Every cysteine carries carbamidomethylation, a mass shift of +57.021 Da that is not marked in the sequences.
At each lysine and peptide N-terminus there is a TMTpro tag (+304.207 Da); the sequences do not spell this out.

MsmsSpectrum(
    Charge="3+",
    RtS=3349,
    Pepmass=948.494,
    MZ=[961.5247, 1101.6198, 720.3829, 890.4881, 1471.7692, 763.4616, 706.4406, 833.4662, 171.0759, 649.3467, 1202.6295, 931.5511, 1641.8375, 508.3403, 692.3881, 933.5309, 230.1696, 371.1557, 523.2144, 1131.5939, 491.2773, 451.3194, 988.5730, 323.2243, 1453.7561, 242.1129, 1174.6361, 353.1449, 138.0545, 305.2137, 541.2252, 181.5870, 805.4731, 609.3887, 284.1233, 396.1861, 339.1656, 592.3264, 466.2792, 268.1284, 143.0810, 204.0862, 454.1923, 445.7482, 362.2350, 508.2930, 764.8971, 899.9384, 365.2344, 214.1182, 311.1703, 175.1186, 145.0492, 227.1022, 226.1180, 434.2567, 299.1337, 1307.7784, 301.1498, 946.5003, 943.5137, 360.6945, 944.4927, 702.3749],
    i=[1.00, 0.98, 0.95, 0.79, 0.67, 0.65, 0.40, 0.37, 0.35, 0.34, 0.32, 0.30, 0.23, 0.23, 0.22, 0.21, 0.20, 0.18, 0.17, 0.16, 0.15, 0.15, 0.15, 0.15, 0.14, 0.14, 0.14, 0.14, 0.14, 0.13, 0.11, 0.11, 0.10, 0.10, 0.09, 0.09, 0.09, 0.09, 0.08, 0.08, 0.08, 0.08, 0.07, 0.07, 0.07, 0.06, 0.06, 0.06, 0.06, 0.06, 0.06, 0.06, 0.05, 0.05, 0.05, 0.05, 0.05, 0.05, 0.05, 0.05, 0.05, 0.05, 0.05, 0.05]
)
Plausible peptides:
* GETGALGAP(+15.99)GAP(+15.99)GP(+15.99)P(+15.99)GSP(+15.99)GPAGPTGK [0.75]
Neutral mass: 2842.460 Da
Marked peaks: 143.08 -> P(+15.99)G-CO internal | 171.08 -> P(+15.99)G internal | 226.12 -> GPA internal | 227.10 -> P(+15.99)P(+15.99) internal | 242.11 -> GAP(+15.99) internal | 268.13 -> P(+15.99)GP internal | 284.12 -> P(+15.99)GP(+15.99) internal | 299.13 -> GAP(+15.99)G internal | 305.21 -> intact tag | 339.17 -> P(+15.99)GPA internal | 362.24 -> b1 | 371.16 -> P(+15.99)P(+15.99)GS internal | 396.19 -> P(+15.99)GPAG internal | 451.32 -> y1 | 454.19 -> P(+15.99)GP(+15.99)P(+15.99)G internal | 466.28 -> y7 2+ | 491.28 -> b2 | 508.34 -> y2 | 541.23 -> P(+15.99)GP(+15.99)P(+15.99)GS internal | 592.33 -> b3 | 609.39 -> y3 | 649.35 -> b4 | 692.39 -> a5 | 702.37 -> b5-H2O | 706.44 -> y4 | 720.38 -> b5 | 763.46 -> y5 | 764.90 -> y14 2+ | 805.47 -> a6 | 833.47 -> b6 | 890.49 -> b7 | 931.55 -> y7 | 933.53 -> a8 | 943.51 -> b8-H2O | 961.52 -> b8 | 988.57 -> y8 | 1101.62 -> y9 | 1131.59 -> b10 | 1174.64 -> a11 | 1202.63 -> b11 | 1453.76 -> y13-H2O | 1471.77 -> y13 | 1641.84 -> y15

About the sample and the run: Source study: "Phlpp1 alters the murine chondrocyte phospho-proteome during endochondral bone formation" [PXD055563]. The sample originates from Mus musculus. The sample: material: chondrocytes; extract: total protein (unenriched); fraction: 12. The protease here was trypsin. What were the spectra measured on? Orbitrap Fusion Lumos.